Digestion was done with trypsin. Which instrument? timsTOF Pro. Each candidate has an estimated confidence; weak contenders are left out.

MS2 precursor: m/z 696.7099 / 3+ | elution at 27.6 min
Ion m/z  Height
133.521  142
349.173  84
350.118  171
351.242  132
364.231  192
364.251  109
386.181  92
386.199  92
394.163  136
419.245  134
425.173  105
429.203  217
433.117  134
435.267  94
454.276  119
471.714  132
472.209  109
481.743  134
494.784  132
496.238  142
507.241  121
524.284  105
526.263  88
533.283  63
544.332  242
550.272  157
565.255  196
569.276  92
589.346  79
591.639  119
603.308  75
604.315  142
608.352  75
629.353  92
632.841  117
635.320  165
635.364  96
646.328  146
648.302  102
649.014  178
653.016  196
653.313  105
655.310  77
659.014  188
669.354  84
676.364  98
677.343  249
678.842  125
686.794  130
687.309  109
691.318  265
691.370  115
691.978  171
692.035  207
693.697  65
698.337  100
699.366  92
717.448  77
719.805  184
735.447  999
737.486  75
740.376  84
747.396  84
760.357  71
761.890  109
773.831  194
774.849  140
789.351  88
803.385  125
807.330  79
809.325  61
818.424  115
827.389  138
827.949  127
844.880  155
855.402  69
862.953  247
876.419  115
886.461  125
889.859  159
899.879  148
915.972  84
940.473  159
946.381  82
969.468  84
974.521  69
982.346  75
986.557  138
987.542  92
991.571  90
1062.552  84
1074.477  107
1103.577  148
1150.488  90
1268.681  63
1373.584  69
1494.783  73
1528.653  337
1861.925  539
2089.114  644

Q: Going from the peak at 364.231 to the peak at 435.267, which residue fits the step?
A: A residue mass of 71.037, that of alanine (A), matches the observed gap of 71.036.

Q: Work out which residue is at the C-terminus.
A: K, that is, lysine.

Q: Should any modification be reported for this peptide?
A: No, none.

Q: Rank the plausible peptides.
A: LLHAHTFGPQHNPAIHGLK
Confidence: 99%

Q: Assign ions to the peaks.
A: 364.231 = b3, 386.181 = int HTF, 435.267 = b4, 454.276 = y4, 589.346 = int PAIHGL, 659.014 = y18+++, 677.343 = b12++, 735.447 = y7, 818.424 = y15-H2O++, 862.953 = y16++, 886.461 = b16++, 974.521 = b9, 986.557 = y9, 1268.681 = y12, 1861.925 = y17